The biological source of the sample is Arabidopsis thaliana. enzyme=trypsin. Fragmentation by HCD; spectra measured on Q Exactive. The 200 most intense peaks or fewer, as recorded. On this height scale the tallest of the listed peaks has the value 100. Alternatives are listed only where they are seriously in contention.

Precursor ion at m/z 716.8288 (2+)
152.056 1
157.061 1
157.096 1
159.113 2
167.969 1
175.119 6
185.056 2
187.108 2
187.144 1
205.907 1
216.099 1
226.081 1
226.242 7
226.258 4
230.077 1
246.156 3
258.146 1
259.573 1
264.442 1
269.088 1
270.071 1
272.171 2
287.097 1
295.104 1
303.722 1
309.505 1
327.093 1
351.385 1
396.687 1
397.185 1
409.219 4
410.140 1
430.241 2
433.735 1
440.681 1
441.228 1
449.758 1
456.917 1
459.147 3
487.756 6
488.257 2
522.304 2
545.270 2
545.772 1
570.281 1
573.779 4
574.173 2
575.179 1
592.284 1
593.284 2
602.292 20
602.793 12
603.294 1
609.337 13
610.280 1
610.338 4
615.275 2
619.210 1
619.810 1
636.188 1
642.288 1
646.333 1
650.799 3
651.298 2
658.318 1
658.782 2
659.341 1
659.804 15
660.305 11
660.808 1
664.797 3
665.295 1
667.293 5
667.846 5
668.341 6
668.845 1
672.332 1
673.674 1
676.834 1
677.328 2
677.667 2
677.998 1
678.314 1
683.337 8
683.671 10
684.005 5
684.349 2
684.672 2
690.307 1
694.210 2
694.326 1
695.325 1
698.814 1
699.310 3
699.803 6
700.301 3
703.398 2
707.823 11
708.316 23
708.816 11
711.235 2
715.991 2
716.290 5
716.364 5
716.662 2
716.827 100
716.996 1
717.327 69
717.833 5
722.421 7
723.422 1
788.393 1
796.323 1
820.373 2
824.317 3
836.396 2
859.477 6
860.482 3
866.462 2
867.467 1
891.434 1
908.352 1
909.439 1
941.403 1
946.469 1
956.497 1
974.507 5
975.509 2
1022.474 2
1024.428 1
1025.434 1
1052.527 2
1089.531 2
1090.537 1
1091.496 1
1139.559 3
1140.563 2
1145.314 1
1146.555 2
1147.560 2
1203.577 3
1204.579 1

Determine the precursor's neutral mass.
The calculation (m/z − 1.00728) × 2 returns 1431.643 Da.

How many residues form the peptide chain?
It contains 13 residues.

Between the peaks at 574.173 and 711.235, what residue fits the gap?
The peaks are 137.062 apart, matching histidine (H) with residue mass 137.059.

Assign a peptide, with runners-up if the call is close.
{"NDGGN[+0.9840]DHISLYAR": 0.99}

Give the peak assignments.
175.12 (y1); 230.08 (b2); 246.16 (y2); 269.09 (b3-H2O); 270.07 (b3-NH3); 287.10 (b3); 327.09 (b4-NH3); 409.22 (y3); 430.24 (y7 2+); 459.15 (b5); 487.76 (y8 2+); 488.26 (y8 2+ isotope); 522.30 (y4); 545.27 (y9 2+); 545.77 (y9 2+ isotope); 573.78 (y10 2+); 574.17 (b6); 575.18 (b6 isotope); 593.28 (y11-H2O 2+); 602.29 (y11 2+); 602.79 (y11 2+ isotope); 603.29 (y11 2+ 2nd isotope); 609.34 (y5); 610.34 (y5 isotope); 650.80 (y12-H2O 2+); 651.30 (y12-H2O 2+ isotope); 659.80 (y12 2+); 660.31 (y12 2+ isotope); 660.81 (y12 2+ 2nd isotope); 694.21 (b7-NH3); 707.82 (precursor-H2O 2+); 708.32 (precursor-NH3 2+); 708.82 (precursor-NH3 2+ isotope); 711.24 (b7); 716.83 (precursor 2+); 717.33 (precursor 2+ isotope); 717.83 (precursor 2+ 2nd isotope); 722.42 (y6); 723.42 (y6 isotope); 796.32 (a8); 824.32 (b8); 859.48 (y7); 860.48 (y7 isotope); 956.50 (y8-H2O); 974.51 (y8); 975.51 (y8 isotope); 1024.43 (b10); 1025.43 (b10 isotope); 1089.53 (y9); 1090.54 (y9 isotope); 1146.56 (y10); 1147.56 (y10 isotope); 1203.58 (y11); 1204.58 (y11 isotope)

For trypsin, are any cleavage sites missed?
Missed sites: 0.

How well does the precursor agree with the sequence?
m/z (calc) = 716.8262; error = +3.6 ppm.